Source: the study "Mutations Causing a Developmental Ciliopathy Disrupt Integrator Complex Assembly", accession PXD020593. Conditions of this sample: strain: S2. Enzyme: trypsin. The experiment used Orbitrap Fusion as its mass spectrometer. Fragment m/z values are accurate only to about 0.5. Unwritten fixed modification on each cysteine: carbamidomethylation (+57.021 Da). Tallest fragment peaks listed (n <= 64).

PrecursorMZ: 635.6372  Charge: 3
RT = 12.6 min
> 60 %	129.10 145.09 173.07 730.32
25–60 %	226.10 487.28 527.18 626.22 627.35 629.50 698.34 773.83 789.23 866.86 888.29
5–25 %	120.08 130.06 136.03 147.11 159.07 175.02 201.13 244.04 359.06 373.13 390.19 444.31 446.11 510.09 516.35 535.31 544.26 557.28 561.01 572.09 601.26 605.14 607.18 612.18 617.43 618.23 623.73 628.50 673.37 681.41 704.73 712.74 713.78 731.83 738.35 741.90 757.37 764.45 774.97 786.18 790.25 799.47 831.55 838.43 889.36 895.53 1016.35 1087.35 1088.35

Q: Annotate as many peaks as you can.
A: 175.02 y(1)+, 390.19 y(3)+, 527.18 y(4)+, 626.22 y(5)+, 789.23 y(6)+, 888.29 y(7)+, 1016.35 y(8)+, 1087.35 y(9)+, 544.26 y(9)++, 730.32 y(12)++, 487.28 y(12)+++, 773.83 y(13)++, 831.55 y(14)++, 866.86 y(15)++, 173.07 b(2)+, 244.04 b(3)+, 359.06 b(4)+, 446.11 b(5)+, 510.09 y(4)-NH3+, 535.31 y(9)-H2O++, 145.09 a(2)+, 629.50 precursor-H2O+++, 136.03 Y immonium, 790.25 y(6)+ 13C, 889.36 y(7)+ 13C, 1088.35 y(9)+ 13C

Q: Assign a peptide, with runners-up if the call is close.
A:
1. TAADSPQM[+15.9949]AQVYVHNTR [0.99]

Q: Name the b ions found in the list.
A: b2, b3, b4 and b5.

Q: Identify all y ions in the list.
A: y1, y3, y4, y5, y6, y7, y8, y9, y12, y13, y14 and y15.

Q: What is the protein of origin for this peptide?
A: Protein split ends (spen, Q8SX83, Drosophila melanogaster), residues 5256 to 5272 (other genes whose proteins hold it: 1).

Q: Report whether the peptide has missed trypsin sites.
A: No.